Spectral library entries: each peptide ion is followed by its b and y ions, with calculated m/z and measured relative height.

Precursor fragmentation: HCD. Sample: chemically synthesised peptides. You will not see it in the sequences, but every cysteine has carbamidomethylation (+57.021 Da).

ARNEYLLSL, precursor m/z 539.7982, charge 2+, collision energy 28
860.462(999) "b7"; 219.134(839) "y2"; 747.378(839) "b6"; 132.102(220) "y1"; 634.294(220) "b5"
947.495(200) "b8"; 374.193(70) "b6²⁺"; 474.251(70) "b8²⁺"; 332.218(50) "y3"; 471.231(50) "b4"
430.735(40) "b7²⁺"; 317.651(30) "b5²⁺"

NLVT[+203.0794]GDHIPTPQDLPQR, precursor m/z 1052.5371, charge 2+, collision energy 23
1051.553(999) "y9"; 513.314(669) "y4"; 400.230(230) "y3"; 853.453(210) "y7"; 737.376(200) "y13²⁺"
1591.760(180) "b13"; 889.439(140) "y14²⁺"; 1301.696(120) "y11"; 1164.637(100) "y10"; 1251.622(70) "b10"
938.974(60) "y15²⁺"; 651.352(40) "y11²⁺"; 1476.733(40) "b12"; 1704.844(40) "b14"; 628.341(30) "y5"

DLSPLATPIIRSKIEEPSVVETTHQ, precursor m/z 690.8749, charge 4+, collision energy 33
229.118(999) "b2"; 147.076(899) "y1"; 284.135(340) "y2"; 714.342(340) "y6"; 1032.060(340) "y18²⁺"
316.150(310) "b3"; 615.273(300) "y5"; 499.251(220) "y9²⁺"; 815.783(210) "y22³⁺"; 486.231(200) "y4"
997.495(180) "y9"; 1118.103(160) "y20²⁺"; 745.737(120) "y20³⁺"; 385.183(110) "y3"; 688.376(110) "y18³⁺"
783.432(100) "y21³⁺"; 813.410(100) "y7"; 1082.584(90) "y19²⁺"; 844.794(70) "y23³⁺"; 900.442(70) "y8"
722.058(60) "y19³⁺"; 357.674(50) "y6²⁺"; 870.450(40) "y15²⁺"; 1024.075(40) "b19²⁺"; 1174.645(40) "y21²⁺"
716.075(30) "b20³⁺"; 545.654(20) "b15³⁺"

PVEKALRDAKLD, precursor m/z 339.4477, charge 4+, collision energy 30
197.128(999) "b2"; 134.045(903) "y1"; 451.259(903) "y8²⁺"; 415.740(842) "y7²⁺"; 515.306(638) "y9²⁺"
247.129(602) "y2"; 326.171(530) "b3"; 579.828(457) "y10²⁺"; 419.910(265) "y11³⁺"; 370.221(229) "b10³⁺"
901.510(217) "y8"; 446.261(180) "y4"; 375.224(156) "y3"; 455.261(156) "b8²⁺"; 359.198(144) "y6²⁺"
263.155(132) "b5²⁺"; 554.827(132) "b10²⁺"; 303.843(96) "b8³⁺"; 830.473(72) "y7"; 397.748(48) "b7²⁺"
717.389(48) "y6"

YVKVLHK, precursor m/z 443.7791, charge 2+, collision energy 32
624.419(999) "y5"; 496.324(420) "y4"; 284.172(380) "y2"; 147.113(350) "y1"; 723.488(270) "y6"
397.256(250) "y3"; 263.139(180) "b2"; 312.713(170) "y5²⁺"; 362.247(170) "y6²⁺"; 740.445(160) "b6"
490.302(120) "b4"; 603.386(110) "b5"; 391.234(40) "b3"

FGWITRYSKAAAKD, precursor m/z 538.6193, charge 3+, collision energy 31
733.891(999) "y13²⁺"; 612.341(619) "y11²⁺"; 705.380(509) "y12²⁺"; 555.799(310) "y10²⁺"; 205.097(190) "b2"
391.176(150) "b3"; 262.140(100) "y2"; 475.251(90) "y5"; 603.346(70) "y6"; 134.045(60) "y1"
404.214(60) "y4"; 740.907(60) "b13²⁺"; 333.177(50) "y3"; 504.261(20) "b4"; 505.275(20) "y9²⁺"
570.303(20) "b9²⁺"; 605.822(20) "b10²⁺"; 690.378(20) "y7"; 1011.505(20) "b8"; 381.208(10) "b6²⁺"
761.409(10) "b6"

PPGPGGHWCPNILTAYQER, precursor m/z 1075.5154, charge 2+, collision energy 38
1204.632(999) "y10"; 1364.663(549) "y11"; 175.119(490) "y1"; 1026.989(410) "y18²⁺"; 880.452(290) "y7"
1550.742(250) "y12"; 767.368(240) "y6"; 949.952(220) "y16²⁺"; 946.399(200) "b9"; 978.463(180) "y17²⁺"
579.251(170) "b11²⁺"; 666.321(150) "y5"; 600.289(90) "b7"; 993.536(90) "y8"; 595.283(80) "y4"
463.230(70) "b6"; 252.134(60) "b3"; 522.229(60) "b10²⁺"; 786.368(60) "b8"

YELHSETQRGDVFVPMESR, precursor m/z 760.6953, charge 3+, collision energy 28
761.378(999) "y13²⁺"; 869.415(110) "y15²⁺"; 937.944(60) "y16²⁺"; 293.113(40) "b2"; 619.287(40) "y5"
262.151(30) "y2"; 781.865(30) "b13²⁺"; 831.400(30) "b14²⁺"; 994.486(30) "y17²⁺"; 543.256(20) "b4"
658.797(20) "b11²⁺"; 825.899(20) "y14²⁺"; 964.492(10) "y8"